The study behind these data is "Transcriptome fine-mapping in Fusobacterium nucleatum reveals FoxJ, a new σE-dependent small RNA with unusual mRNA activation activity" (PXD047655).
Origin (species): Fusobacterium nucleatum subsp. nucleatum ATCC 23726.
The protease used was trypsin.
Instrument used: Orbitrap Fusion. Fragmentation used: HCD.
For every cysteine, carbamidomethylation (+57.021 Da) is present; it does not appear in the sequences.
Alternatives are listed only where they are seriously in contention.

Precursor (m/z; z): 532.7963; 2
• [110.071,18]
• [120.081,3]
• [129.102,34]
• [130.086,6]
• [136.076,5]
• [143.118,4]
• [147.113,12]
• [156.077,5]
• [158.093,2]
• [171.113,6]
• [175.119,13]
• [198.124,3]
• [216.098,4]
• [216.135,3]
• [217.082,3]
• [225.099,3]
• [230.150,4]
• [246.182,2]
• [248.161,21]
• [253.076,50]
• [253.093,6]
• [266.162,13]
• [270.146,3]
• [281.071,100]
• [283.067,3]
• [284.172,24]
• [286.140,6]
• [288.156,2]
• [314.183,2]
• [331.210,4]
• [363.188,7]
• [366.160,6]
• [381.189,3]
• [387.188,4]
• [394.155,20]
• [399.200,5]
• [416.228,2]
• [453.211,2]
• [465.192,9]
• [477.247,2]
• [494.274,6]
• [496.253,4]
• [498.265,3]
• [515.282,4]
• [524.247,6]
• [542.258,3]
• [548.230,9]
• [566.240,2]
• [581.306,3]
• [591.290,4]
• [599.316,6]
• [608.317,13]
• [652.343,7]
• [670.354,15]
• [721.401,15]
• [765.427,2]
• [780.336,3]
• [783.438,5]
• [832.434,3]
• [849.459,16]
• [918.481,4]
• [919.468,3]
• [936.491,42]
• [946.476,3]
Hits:
1. KSQLNYGVR (very high, 99%)
Chemical formula: C46H77N15O14
Theoretical neutral mass: 1063.5774 Da
Error: +0.6 ppm
Matched intensity: 23%
Source protein: Outer membrane autotransporter barrel domain protein (HMPREF0397_1639, D5REK4)
Position in protein: 3448-3456
Taxon: Fusobacterium nucleatum
Precursor neutral mass: 1063.578 Da
Residues whose order the peaks leave open: G7-V8
Assigned peaks:
136.076  immonium Y
158.093  y1-NH3
175.119  y1
198.124  b2-H2O
216.135  b2
314.183  y3-NH3
331.210  y3
477.247  y4-NH3
494.274  y4
591.290  y5-NH3
608.317  y5
721.401  y6
832.434  y7-NH3
849.459  y7
918.481  y8-H2O
919.468  y8-NH3
936.491  y8